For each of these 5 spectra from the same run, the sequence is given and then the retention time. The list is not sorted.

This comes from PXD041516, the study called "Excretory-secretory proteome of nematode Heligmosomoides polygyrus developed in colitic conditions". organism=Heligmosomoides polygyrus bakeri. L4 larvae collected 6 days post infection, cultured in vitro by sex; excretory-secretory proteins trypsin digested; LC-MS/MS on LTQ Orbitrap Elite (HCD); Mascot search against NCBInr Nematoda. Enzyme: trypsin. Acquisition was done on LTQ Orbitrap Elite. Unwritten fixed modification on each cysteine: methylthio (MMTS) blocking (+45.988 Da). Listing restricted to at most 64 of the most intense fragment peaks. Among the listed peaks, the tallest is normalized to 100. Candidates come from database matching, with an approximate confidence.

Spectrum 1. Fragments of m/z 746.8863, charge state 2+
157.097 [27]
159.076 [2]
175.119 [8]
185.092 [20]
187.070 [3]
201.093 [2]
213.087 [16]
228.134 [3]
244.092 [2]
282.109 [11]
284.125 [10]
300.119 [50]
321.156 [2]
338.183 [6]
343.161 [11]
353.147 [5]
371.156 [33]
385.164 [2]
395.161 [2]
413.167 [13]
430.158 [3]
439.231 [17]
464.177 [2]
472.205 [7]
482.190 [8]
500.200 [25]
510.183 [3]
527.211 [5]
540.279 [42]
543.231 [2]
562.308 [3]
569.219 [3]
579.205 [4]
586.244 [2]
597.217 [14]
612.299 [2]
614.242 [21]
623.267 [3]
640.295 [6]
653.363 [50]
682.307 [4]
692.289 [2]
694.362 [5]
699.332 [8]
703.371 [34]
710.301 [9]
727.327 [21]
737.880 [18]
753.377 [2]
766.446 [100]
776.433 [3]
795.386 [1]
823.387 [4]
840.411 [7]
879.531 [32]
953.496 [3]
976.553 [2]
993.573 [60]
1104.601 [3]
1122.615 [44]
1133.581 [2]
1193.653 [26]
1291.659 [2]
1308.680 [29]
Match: SPDAENILLTTYR, almost certain
Peak assignments:
157.097: a2
159.076: DA-28 internal
175.119: y1
185.092: b2
187.070: DA internal
213.087: PD internal
228.134: NI internal
244.092: EN internal
282.109: b3-18
284.125: PDA internal
300.119: b3
321.156: y2-17
338.183: y2
343.161: a4
353.147: b4-18
371.156: b4
413.167: PDAE internal
430.158: DAEN internal
439.231: y3
472.205: a5
482.190: b5-18
500.200: b5
527.211: PDAEN internal
540.279: y4
586.244: a6
597.217: b6-17
614.242: b6
640.295: PDAENI internal
653.363: y5
694.362: y12-18(2+)
699.332: a7
703.371: y12(2+)
710.301: b7-17
727.327: b7
737.880: parent-18(2+)
766.446: y6
823.387: b8-17
840.411: b8
879.531: y7
953.496: b9
976.553: y8-17
993.573: y8
1104.601: y9-18
1122.615: y9
1193.653: y10
1291.659: y11-17
1308.680: y11
Retention time: 101.0 min

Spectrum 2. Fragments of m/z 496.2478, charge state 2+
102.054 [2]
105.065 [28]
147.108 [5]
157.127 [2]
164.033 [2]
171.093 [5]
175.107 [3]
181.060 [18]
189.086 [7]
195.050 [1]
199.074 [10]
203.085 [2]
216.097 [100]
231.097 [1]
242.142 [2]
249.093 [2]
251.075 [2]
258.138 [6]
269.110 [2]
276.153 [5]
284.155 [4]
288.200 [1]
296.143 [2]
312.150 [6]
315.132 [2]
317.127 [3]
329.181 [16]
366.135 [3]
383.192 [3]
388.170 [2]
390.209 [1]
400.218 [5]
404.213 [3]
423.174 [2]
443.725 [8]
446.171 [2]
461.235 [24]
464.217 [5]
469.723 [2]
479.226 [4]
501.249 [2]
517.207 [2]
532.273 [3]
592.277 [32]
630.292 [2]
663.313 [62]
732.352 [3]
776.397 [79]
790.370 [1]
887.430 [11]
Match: SQLAMGQQ[+0.9840]K, highly likely
Peak assignments:
199.074: b2-17
203.085: AM internal
216.097: b2
276.153: y2
315.132: GQQ[+0.9840] internal
317.127: MGQ internal
329.181: b3
383.192: b4-17
400.218: b4
404.213: y3
446.171: MGQQ[+0.9840] internal
461.235: y4
592.277: y5
663.313: y6
776.397: y7
887.430: y8-17
Retention time: 35.8 min

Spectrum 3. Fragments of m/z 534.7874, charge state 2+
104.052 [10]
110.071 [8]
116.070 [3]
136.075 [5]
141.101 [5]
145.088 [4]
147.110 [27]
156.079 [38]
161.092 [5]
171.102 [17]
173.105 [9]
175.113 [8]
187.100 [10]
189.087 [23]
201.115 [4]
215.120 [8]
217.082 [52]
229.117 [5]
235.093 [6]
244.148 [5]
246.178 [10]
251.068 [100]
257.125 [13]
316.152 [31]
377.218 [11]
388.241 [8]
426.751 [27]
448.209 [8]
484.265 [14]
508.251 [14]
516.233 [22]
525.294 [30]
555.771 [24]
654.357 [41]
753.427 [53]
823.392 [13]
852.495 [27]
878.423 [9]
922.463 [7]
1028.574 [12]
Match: TDVVEHAAVK, almost certain
Peak assignments:
110.071: imm(H)
147.110: y1
189.087: a2
217.082: b2
229.117: VE internal
246.178: y2
316.152: b3
377.218: y7(2+)
426.751: y8(2+)
484.265: y9(2+)
654.357: y6
753.427: y7
823.392: b8
852.495: y8
922.463: b9
Retention time: 39.6 min

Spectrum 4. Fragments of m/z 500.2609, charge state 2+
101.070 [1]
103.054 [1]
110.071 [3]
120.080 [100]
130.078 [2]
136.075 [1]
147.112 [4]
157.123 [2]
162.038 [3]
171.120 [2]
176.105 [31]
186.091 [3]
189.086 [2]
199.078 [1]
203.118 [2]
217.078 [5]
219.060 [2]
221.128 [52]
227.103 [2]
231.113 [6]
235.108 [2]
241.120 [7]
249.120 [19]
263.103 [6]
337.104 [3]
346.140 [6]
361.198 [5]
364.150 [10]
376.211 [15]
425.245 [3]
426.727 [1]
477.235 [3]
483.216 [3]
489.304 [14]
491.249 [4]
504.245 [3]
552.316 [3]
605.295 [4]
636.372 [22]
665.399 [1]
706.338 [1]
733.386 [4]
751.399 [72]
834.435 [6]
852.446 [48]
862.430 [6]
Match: FTDFLQTK, almost certain
Peak assignments:
101.070: imm(Q)
120.080: imm(F)
147.112: y1
221.128: a2
231.113: b2-18
235.108: DF-28 internal
249.120: b2
263.103: DF internal
346.140: b3-18
364.150: b3
426.727: y7(2+)
477.235: TDFL internal
489.304: y4
504.245: DFLQ internal
636.372: y5
733.386: y6-18
751.399: y6
834.435: y7-18
852.446: y7
Retention time: 87.7 min

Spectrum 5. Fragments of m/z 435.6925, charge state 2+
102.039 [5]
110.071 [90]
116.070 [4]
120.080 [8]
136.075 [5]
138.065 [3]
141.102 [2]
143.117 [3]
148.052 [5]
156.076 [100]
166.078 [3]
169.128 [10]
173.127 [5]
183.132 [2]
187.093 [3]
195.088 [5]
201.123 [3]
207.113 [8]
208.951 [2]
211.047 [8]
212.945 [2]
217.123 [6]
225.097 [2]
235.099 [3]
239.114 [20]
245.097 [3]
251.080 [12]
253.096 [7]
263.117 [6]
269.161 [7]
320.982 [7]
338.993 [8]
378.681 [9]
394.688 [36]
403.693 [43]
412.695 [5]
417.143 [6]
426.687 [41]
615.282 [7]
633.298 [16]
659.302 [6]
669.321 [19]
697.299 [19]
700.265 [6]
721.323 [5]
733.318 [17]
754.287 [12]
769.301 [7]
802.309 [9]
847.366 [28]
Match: HTM[+15.9949]ESLH, highly likely
Peak assignments:
110.071: imm(H)
138.065: y1-18
156.076: y1
173.127: SL-28 internal
201.123: SL internal
239.114: b2
269.161: y2
403.693: parent-64(2+)
426.687: parent-18(2+)
669.321: y6-64
697.299: b6-18
733.318: y6
Retention time: 30.1 min